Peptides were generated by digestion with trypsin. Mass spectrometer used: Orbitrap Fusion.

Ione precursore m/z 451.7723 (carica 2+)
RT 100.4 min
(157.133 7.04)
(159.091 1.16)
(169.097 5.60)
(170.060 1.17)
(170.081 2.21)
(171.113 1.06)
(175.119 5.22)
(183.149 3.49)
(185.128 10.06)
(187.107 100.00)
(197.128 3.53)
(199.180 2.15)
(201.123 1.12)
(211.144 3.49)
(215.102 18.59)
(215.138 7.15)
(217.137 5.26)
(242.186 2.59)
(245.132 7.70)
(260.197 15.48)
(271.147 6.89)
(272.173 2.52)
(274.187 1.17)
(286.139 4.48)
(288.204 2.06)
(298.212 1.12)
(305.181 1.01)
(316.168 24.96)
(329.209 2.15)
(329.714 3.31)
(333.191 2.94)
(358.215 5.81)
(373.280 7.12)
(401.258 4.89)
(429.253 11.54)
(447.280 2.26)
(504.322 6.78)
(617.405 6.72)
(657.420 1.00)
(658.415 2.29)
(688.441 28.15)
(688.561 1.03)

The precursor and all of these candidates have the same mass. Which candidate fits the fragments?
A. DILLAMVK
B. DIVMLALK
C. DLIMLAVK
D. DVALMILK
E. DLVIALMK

Chosen: D (DVALMILK). The b and y ion matches total 0 for A, 1 for B, 0 for C, 7 for D and 0 for E.

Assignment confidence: very strong, 99%
Peak assignments: 260.197 -> y2 | 373.280 -> y3 | 504.322 -> y4 | 617.405 -> y5 | 688.441 -> y6 | 215.102 -> b2 | 286.139 -> b3 | 242.186 -> y2-H2O | 187.107 -> a2 | 157.133 -> int. AL-CO | 171.113 -> int. VA | 185.128 -> int. AL | 217.137 -> int. LM-CO | 245.132 -> int. LM | 316.168 -> int. ALM | 358.215 -> int. LMI | 429.253 -> int. ALMI